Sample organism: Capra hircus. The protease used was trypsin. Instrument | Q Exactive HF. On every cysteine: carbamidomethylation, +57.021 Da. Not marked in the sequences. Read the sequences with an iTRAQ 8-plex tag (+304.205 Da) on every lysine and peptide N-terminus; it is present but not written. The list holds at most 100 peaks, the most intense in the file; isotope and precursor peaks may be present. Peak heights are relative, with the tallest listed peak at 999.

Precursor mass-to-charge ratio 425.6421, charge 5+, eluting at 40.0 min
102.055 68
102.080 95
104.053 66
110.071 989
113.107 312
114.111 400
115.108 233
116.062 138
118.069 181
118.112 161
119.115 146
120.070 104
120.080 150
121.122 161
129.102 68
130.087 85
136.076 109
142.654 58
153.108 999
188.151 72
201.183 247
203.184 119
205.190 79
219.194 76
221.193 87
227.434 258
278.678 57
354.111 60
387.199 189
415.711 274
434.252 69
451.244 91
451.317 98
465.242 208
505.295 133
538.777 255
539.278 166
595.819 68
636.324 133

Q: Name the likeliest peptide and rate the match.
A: EAMHGVFLYHAIK - very strong

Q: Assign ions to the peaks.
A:
- y1, 451.317
- b1, 434.252
- b2, 505.295
- b3, 636.324
- b4^2, 387.199
- b5^2, 415.711
- b6^2, 465.242
- b7^2, 538.777
- Imm-E, 102.055
- Imm-M, 104.053
- Imm-H, 110.071
- Imm-Y, 136.076
- tag reporter, 113.107
- tag reporter, 114.111
- tag reporter, 115.108
- tag reporter, 118.112
- tag reporter, 119.115
- tag reporter, 121.122
- b7^2 13C, 539.278

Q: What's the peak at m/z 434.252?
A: At m/z 434.252 the ion is b1, which denotes the first residue (E), charge 1+.

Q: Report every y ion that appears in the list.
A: y1.

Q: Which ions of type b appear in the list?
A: b1, b2, b3, b4, b5, b6 and b7.